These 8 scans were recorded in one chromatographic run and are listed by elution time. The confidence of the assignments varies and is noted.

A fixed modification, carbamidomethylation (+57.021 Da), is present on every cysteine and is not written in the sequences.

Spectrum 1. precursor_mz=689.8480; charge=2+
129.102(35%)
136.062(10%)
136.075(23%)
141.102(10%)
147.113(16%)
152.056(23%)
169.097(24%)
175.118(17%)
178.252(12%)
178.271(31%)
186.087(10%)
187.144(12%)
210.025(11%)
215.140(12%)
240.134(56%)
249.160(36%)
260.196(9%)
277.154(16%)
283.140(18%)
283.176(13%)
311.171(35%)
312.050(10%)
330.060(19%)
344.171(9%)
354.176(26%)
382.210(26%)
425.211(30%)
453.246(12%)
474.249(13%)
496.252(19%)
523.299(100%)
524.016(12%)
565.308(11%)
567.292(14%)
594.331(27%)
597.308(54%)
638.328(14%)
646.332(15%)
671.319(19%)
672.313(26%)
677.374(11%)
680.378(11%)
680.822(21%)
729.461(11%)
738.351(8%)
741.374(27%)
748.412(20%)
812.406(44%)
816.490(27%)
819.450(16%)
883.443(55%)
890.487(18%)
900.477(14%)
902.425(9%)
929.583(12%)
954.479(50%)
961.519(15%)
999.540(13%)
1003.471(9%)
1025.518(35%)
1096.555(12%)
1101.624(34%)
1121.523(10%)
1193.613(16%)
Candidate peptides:
#1 [+43.0058]-AAPAAAAAM[+15.9949]APPGPR, 0.90
PTMs: carbamylation on the N-terminus and oxidation on M9
Calculated monoisotopic mass: 1377.6823 Da
Explained intensity: 59%
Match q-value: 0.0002
Taxon: Mus musculus
Observed mass: 1377.681 Da
Order taken from the database: A1-A2, P11-P14
Peak assignments:
129.102(35%) = ?
136.062(10%) = ?
136.075(23%) = ?
141.102(10%) = AP-28 internal
147.113(16%) = ?
152.056(23%) = ?
169.097(24%) = AP internal
175.118(17%) = y1
178.252(12%) = ?
178.271(31%) = ?
186.087(10%) = b2
187.144(12%) = ?
210.025(11%) = ?
215.140(12%) = ?
240.134(56%) = APA internal
249.160(36%) = ?
260.196(9%) = ?
277.154(16%) = ?
283.140(18%) = b3
283.176(13%) = ?
311.171(35%) = APAA internal
312.050(10%) = ?
330.060(19%) = ?
344.171(9%) = ?
354.176(26%) = b4
382.210(26%) = PAAAA internal
425.211(30%) = b5
453.246(12%) = PAAAAA internal
474.249(13%) = ?
496.252(19%) = b6
523.299(100%) = y5
524.016(12%) = ?
565.308(11%) = y13-64^2
567.292(14%) = b7
594.331(27%) = y6
597.308(54%) = y13^2
638.328(14%) = b8
646.332(15%) = ?
671.319(19%) = ?
672.313(26%) = ?
677.374(11%) = y7-64
680.378(11%) = ?
680.822(21%) = ?
729.461(11%) = ?
738.351(8%) = ?
741.374(27%) = y7
748.412(20%) = y8-64
812.406(44%) = y8
816.490(27%) = ?
819.450(16%) = y9-64
883.443(55%) = y9
890.487(18%) = y10-64
900.477(14%) = ?
902.425(9%) = ?
929.583(12%) = ?
954.479(50%) = y10
961.519(15%) = y11-64
999.540(13%) = ?
1003.471(9%) = ?
1025.518(35%) = y11
1096.555(12%) = y12
1101.624(34%) = ?
1121.523(10%) = ?
1193.613(16%) = y13

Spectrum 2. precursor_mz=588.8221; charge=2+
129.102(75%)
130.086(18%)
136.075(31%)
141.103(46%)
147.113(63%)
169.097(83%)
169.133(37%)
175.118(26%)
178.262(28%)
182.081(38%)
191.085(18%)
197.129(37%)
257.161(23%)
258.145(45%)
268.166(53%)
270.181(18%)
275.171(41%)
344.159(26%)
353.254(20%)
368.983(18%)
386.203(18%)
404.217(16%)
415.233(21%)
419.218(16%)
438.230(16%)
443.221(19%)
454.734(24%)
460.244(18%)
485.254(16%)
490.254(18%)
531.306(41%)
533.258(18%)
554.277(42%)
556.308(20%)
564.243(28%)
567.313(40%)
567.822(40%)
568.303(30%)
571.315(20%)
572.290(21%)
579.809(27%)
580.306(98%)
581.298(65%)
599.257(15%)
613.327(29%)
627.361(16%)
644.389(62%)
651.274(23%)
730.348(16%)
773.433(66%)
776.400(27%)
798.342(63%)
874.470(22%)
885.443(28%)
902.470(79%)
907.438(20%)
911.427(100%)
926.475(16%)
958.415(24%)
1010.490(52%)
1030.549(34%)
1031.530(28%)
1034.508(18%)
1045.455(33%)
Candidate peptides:
#1 [+43.0058]-RAFLIEEQK, 0.65
Observed mass: 1175.630 Da
Peak assignments:
129.102(75%) = y1-18
130.086(18%) = y1-17
136.075(31%) = ?
141.103(46%) = ?
147.113(63%) = y1
169.097(83%) = ?
169.133(37%) = ?
175.118(26%) = ?
178.262(28%) = ?
182.081(38%) = ?
191.085(18%) = ?
197.129(37%) = ?
257.161(23%) = y2-18
258.145(45%) = y2-17
268.166(53%) = ?
270.181(18%) = ?
275.171(41%) = y2
344.159(26%) = ?
353.254(20%) = ?
368.983(18%) = ?
386.203(18%) = y3-18
404.217(16%) = y3
415.233(21%) = ?
419.218(16%) = ?
438.230(16%) = ?
443.221(19%) = ?
454.734(24%) = ?
460.244(18%) = ?
485.254(16%) = ?
490.254(18%) = ?
531.306(41%) = b4
533.258(18%) = y4
554.277(42%) = ?
556.308(20%) = ?
564.243(28%) = ?
567.313(40%) = ?
567.822(40%) = ?
568.303(30%) = ?
571.315(20%) = ?
572.290(21%) = ?
579.809(27%) = ?
580.306(98%) = precursor-17^2
581.298(65%) = ?
599.257(15%) = ?
613.327(29%) = ?
627.361(16%) = b5-17
644.389(62%) = b5
651.274(23%) = ?
730.348(16%) = ?
773.433(66%) = b6
776.400(27%) = ?
798.342(63%) = ?
874.470(22%) = ?
885.443(28%) = b7-17
902.470(79%) = b7
907.438(20%) = ?
911.427(100%) = ?
926.475(16%) = ?
958.415(24%) = ?
1010.490(52%) = ?
1030.549(34%) = ?
1031.530(28%) = ?
1034.508(18%) = ?
1045.455(33%) = ?

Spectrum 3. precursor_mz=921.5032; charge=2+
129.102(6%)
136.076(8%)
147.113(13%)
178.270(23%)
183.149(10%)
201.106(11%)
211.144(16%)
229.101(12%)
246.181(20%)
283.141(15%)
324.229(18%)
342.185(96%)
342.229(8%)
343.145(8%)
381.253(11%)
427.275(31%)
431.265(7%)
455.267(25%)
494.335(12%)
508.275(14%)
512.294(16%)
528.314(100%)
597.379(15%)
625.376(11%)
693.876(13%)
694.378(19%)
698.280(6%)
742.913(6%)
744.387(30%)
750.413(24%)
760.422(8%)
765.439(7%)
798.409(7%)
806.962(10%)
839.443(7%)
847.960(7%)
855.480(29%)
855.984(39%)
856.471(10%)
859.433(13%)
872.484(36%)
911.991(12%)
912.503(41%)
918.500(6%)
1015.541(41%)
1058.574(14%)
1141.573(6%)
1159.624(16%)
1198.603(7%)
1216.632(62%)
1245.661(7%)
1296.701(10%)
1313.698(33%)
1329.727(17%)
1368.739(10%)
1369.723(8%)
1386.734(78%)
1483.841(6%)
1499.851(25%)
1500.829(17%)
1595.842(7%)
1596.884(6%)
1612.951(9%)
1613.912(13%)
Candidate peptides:
#1 MPLIGLGTWKSEPGQVK with an M+1 precursor, 0.99
PTMs: none
Calculated monoisotopic mass: 1839.9917 Da
Explained intensity: 82%
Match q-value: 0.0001
Observed mass: 1840.992 Da (M+1 peak)
Order taken from the database: S11-E12, G14-Q15
Peak assignments:
129.102(6%) = y1-18
136.076(8%) = ?
147.113(13%) = y1
178.270(23%) = ?
183.149(10%) = PL-28 internal
201.106(11%) = a2
211.144(16%) = PL internal
229.101(12%) = b2
246.181(20%) = y2
283.141(15%) = PGQ internal
324.229(18%) = PLI internal
342.185(96%) = b3
342.229(8%) = ?
343.145(8%) = ?
381.253(11%) = PLIG internal
427.275(31%) = a4
431.265(7%) = y4
455.267(25%) = b4
494.335(12%) = PLIGL internal
508.275(14%) = ?
512.294(16%) = b5
528.314(100%) = y5
597.379(15%) = a6
625.376(11%) = b6
693.876(13%) = y13^2
694.378(19%) = y13^2 M+1
698.280(6%) = ?
742.913(6%) = ?
744.387(30%) = y7
750.413(24%) = y14^2
760.422(8%) = ?
765.439(7%) = b8-18
798.409(7%) = b15^2
806.962(10%) = y15^2
839.443(7%) = b16-17^2
847.960(7%) = b16^2
855.480(29%) = y16^2
855.984(39%) = y16^2 M+1
856.471(10%) = ?
859.433(13%) = ?
872.484(36%) = y8
911.991(12%) = precursor-18^2
912.503(41%) = precursor-17^2
918.500(6%) = ?
1015.541(41%) = ?
1058.574(14%) = y9
1141.573(6%) = ?
1159.624(16%) = y10
1198.603(7%) = y11-18
1216.632(62%) = y11
1245.661(7%) = ?
1296.701(10%) = ?
1313.698(33%) = b12
1329.727(17%) = y12
1368.739(10%) = y13-18
1369.723(8%) = y13-17
1386.734(78%) = y13
1483.841(6%) = ?
1499.851(25%) = y14
1500.829(17%) = ?
1595.842(7%) = b15
1596.884(6%) = ?
1612.951(9%) = ?
1613.912(13%) = ?

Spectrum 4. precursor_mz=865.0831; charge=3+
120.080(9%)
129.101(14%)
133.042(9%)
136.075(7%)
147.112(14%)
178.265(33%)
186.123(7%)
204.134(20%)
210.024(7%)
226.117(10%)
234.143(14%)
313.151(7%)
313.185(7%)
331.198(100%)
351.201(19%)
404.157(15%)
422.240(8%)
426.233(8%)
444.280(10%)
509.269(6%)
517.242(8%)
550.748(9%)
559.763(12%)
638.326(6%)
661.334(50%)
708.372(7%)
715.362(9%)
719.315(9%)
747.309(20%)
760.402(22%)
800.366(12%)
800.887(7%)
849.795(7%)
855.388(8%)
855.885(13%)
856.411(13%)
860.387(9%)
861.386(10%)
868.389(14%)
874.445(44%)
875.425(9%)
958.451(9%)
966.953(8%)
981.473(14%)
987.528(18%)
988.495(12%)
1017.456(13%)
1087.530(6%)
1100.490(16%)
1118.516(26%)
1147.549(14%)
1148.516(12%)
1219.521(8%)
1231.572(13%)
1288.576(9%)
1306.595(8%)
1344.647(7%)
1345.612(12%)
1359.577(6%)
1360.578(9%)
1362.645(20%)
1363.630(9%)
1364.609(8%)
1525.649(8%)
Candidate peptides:
#1 [+43.0058]-TVCIEKNETLGGTCLNVGCIPSK, 0.90
PTMs: carbamylation on the N-terminus
Calculated monoisotopic mass: 2592.2346 Da
Explained intensity: 56%
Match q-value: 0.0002
Taxon: Mus musculus
Observed mass: 2592.227 Da
Order taken from the database: T1-C3, E5-E8, G11-T13, G18-C19
Peak assignments:
120.080(9%) = ?
129.101(14%) = y1-18
133.042(9%) = C(cam) immonium
136.075(7%) = ?
147.112(14%) = y1
178.265(33%) = ?
186.123(7%) = ?
204.134(20%) = ?
210.024(7%) = ?
226.117(10%) = b2-18
234.143(14%) = y2
313.151(7%) = ?
313.185(7%) = y3-18
331.198(100%) = y3
351.201(19%) = ?
404.157(15%) = b3
422.240(8%) = ?
426.233(8%) = ?
444.280(10%) = y4
509.269(6%) = ?
517.242(8%) = b4
550.748(9%) = b9-18^2
559.763(12%) = b9^2
638.326(6%) = ?
661.334(50%) = y6
708.372(7%) = ?
715.362(9%) = ?
719.315(9%) = ?
747.309(20%) = ?
760.402(22%) = y7
800.366(12%) = ?
800.887(7%) = ?
849.795(7%) = ?
855.388(8%) = ?
855.885(13%) = ?
856.411(13%) = ?
860.387(9%) = ?
861.386(10%) = ?
868.389(14%) = ?
874.445(44%) = y8
875.425(9%) = ?
958.451(9%) = b17-17^2
966.953(8%) = b17^2
981.473(14%) = ?
987.528(18%) = y9
988.495(12%) = ?
1017.456(13%) = b8
1087.530(6%) = ?
1100.490(16%) = b9-18
1118.516(26%) = b9
1147.549(14%) = y10
1148.516(12%) = ?
1219.521(8%) = ?
1231.572(13%) = y11-17
1288.576(9%) = ?
1306.595(8%) = ?
1344.647(7%) = y13-18
1345.612(12%) = y13-17
1359.577(6%) = ?
1360.578(9%) = ?
1362.645(20%) = y13
1363.630(9%) = ?
1364.609(8%) = ?
1525.649(8%) = ?

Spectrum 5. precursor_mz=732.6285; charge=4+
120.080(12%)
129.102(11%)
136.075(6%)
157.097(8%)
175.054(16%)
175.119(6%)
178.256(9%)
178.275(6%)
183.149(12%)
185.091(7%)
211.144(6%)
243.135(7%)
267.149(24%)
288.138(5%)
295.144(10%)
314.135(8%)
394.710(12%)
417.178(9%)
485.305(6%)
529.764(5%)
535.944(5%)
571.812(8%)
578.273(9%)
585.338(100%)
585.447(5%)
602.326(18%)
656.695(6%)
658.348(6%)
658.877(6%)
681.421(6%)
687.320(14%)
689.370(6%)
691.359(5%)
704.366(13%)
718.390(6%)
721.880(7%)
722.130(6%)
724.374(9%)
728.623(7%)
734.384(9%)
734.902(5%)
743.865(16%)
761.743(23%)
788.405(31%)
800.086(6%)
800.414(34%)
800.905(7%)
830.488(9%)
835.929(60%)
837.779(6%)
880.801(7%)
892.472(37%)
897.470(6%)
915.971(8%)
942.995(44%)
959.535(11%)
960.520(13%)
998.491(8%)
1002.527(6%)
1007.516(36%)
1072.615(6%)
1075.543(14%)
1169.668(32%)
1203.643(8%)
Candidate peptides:
#1 [+43.0058]-MLEIDPQKVNIHGGAVSLGHPIGMSGAR, 0.40
Observed mass: 2926.485 Da
Peak assignments:
120.080(12%) = ?
129.102(11%) = ?
136.075(6%) = ?
157.097(8%) = ?
175.054(16%) = b1
175.119(6%) = y1
178.256(9%) = ?
178.275(6%) = ?
183.149(12%) = ?
185.091(7%) = ?
211.144(6%) = ?
243.135(7%) = ?
267.149(24%) = ?
288.138(5%) = b2
295.144(10%) = ?
314.135(8%) = ?
394.710(12%) = y8^2
417.178(9%) = b3
485.305(6%) = ?
529.764(5%) = ?
535.944(5%) = ?
571.812(8%) = ?
578.273(9%) = y6
585.338(100%) = ?
585.447(5%) = ?
602.326(18%) = ?
656.695(6%) = ?
658.348(6%) = ?
658.877(6%) = ?
681.421(6%) = ?
687.320(14%) = ?
689.370(6%) = ?
691.359(5%) = y7
704.366(13%) = ?
718.390(6%) = ?
721.880(7%) = ?
722.130(6%) = ?
724.374(9%) = ?
728.623(7%) = ?
734.384(9%) = ?
734.902(5%) = ?
743.865(16%) = ?
761.743(23%) = y23^3
788.405(31%) = y8
800.086(6%) = y24^3
800.414(34%) = ?
800.905(7%) = ?
830.488(9%) = ?
835.929(60%) = ?
837.779(6%) = y25^3
880.801(7%) = y26^3
892.472(37%) = ?
897.470(6%) = ?
915.971(8%) = y19^2
942.995(44%) = ?
959.535(11%) = ?
960.520(13%) = ?
998.491(8%) = b8
1002.527(6%) = ?
1007.516(36%) = ?
1072.615(6%) = ?
1075.543(14%) = ?
1169.668(32%) = ?
1203.643(8%) = ?

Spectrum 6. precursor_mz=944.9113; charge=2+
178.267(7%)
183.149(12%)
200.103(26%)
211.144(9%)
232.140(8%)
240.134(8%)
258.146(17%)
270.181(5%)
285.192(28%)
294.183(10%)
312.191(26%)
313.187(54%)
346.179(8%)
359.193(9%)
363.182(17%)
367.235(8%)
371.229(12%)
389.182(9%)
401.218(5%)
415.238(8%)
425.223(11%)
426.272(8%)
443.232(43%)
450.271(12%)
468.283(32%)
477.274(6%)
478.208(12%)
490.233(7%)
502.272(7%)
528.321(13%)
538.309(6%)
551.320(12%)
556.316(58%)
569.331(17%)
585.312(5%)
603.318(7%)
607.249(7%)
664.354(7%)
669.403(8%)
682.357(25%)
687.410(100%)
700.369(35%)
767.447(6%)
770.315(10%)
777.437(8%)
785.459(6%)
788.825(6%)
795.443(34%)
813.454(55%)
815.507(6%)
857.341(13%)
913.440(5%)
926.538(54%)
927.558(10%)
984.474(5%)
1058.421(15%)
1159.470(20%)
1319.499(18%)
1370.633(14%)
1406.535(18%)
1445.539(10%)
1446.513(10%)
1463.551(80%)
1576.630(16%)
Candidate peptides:
#1 [+43.0058]-VGLIGSCTNSSYEDMGR, 0.85
PTMs: carbamylation on the N-terminus
Calculated monoisotopic mass: 1887.8091 Da
Explained intensity: 36%
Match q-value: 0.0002
Taxon: Mus musculus
Observed mass: 1887.808 Da
Order taken from the database: V1-G2, N9-S10, G16-R17
Peak assignments:
178.267(7%) = ?
183.149(12%) = ?
200.103(26%) = b2
211.144(9%) = ?
232.140(8%) = y2
240.134(8%) = IGS-18 internal
258.146(17%) = IGS internal
270.181(5%) = ?
285.192(28%) = a3
294.183(10%) = ?
312.191(26%) = ?
313.187(54%) = b3
346.179(8%) = ?
359.193(9%) = ?
363.182(17%) = y3
367.235(8%) = ?
371.229(12%) = LIGS internal
389.182(9%) = ?
401.218(5%) = ?
415.238(8%) = ?
425.223(11%) = ?
426.272(8%) = b4
443.232(43%) = ?
450.271(12%) = ?
468.283(32%) = ?
477.274(6%) = ?
478.208(12%) = y4
490.233(7%) = ?
502.272(7%) = ?
528.321(13%) = ?
538.309(6%) = ?
551.320(12%) = ?
556.316(58%) = ?
569.331(17%) = ?
585.312(5%) = ?
603.318(7%) = ?
607.249(7%) = y5
664.354(7%) = ?
669.403(8%) = ?
682.357(25%) = ?
687.410(100%) = ?
700.369(35%) = ?
767.447(6%) = ?
770.315(10%) = y6
777.437(8%) = ?
785.459(6%) = ?
788.825(6%) = y14^2
795.443(34%) = ?
813.454(55%) = ?
815.507(6%) = ?
857.341(13%) = y7
913.440(5%) = ?
926.538(54%) = ?
927.558(10%) = ?
984.474(5%) = ?
1058.421(15%) = y9
1159.470(20%) = y10
1319.499(18%) = y11
1370.633(14%) = ?
1406.535(18%) = y12
1445.539(10%) = y13-18
1446.513(10%) = y13-17
1463.551(80%) = y13
1576.630(16%) = y14

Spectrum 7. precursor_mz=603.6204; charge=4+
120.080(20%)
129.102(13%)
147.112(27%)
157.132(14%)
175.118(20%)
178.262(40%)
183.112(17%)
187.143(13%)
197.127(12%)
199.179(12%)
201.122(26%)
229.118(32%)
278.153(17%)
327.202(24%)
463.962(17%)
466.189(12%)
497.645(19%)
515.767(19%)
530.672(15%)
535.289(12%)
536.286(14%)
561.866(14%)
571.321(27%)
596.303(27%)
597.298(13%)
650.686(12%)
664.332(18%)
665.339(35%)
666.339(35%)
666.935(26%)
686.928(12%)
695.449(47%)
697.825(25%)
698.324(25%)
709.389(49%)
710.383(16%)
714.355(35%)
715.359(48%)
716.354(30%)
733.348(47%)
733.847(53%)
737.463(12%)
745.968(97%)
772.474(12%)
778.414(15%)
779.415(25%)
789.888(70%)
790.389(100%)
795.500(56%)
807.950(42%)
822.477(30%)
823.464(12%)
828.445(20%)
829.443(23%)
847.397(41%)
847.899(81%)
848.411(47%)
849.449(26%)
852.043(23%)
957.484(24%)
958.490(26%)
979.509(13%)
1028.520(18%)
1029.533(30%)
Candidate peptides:
#1 QLD[-18.0106]SGLLLVTGPLVINRVPLRR, 0.20
#2 QLDS[-18.0106]GLLLVTGPLVINRVPLRR, 0.20
These differ only in where the modification sits.
Observed mass: 2410.452 Da
Peak assignments, assuming the first:
120.080(20%) = ?
129.102(13%) = ?
147.112(27%) = ?
157.132(14%) = ?
175.118(20%) = y1
178.262(40%) = ?
183.112(17%) = ?
187.143(13%) = ?
197.127(12%) = ?
199.179(12%) = ?
201.122(26%) = ?
229.118(32%) = ?
278.153(17%) = ?
327.202(24%) = VIN internal
463.962(17%) = y12^3
466.189(12%) = b5-17
497.645(19%) = y13^3
515.767(19%) = ?
530.672(15%) = y14^3
535.289(12%) = ?
536.286(14%) = ?
561.866(14%) = y9^2
571.321(27%) = ?
596.303(27%) = b6
597.298(13%) = ?
650.686(12%) = ?
664.332(18%) = ?
665.339(35%) = ?
666.339(35%) = ?
666.935(26%) = y11^2
686.928(12%) = y12-17^2
695.449(47%) = y12^2
697.825(25%) = ?
698.324(25%) = ?
709.389(49%) = b7
710.383(16%) = ?
714.355(35%) = ?
715.359(48%) = ?
716.354(30%) = ?
733.348(47%) = ?
733.847(53%) = ?
737.463(12%) = y13-17^2
745.968(97%) = y13^2
772.474(12%) = ?
778.414(15%) = ?
779.415(25%) = ?
789.888(70%) = ?
790.389(100%) = ?
795.500(56%) = y14^2
807.950(42%) = ?
822.477(30%) = b8
823.464(12%) = ?
828.445(20%) = ?
829.443(23%) = ?
847.397(41%) = ?
847.899(81%) = ?
848.411(47%) = ?
849.449(26%) = ?
852.043(23%) = y15^2
957.484(24%) = ?
958.490(26%) = ?
979.509(13%) = ?
1028.520(18%) = ?
1029.533(30%) = ?

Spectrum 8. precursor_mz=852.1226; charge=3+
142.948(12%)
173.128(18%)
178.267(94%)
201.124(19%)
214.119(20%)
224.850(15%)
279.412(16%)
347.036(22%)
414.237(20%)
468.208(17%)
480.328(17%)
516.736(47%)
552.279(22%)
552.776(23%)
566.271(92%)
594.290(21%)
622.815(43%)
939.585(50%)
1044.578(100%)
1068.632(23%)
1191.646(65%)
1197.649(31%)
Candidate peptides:
#1 [+43.0058]-AWRHPDEPVLLEEPVVLALAEK, 0.35
Observed mass: 2553.346 Da
Peak assignments:
142.948(12%) = ?
173.128(18%) = ?
178.267(94%) = ?
201.124(19%) = ?
214.119(20%) = ?
224.850(15%) = ?
279.412(16%) = ?
347.036(22%) = ?
414.237(20%) = ?
468.208(17%) = b7^2
480.328(17%) = ?
516.736(47%) = b8^2
552.279(22%) = ?
552.776(23%) = ?
566.271(92%) = b9^2
594.290(21%) = b4
622.815(43%) = b10^2
939.585(50%) = y9
1044.578(100%) = ?
1068.632(23%) = y10
1191.646(65%) = ?
1197.649(31%) = ?

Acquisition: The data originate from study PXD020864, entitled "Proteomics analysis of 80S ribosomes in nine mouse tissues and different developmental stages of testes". Species of origin: Mus musculus. Recorded for this sample: material: kidney; time: adult; extract: 80S ribosome (monosome) proteins. The peptides come from proteins digested with trypsin. Instrument = Orbitrap Fusion Lumos; fragmentation = HCD.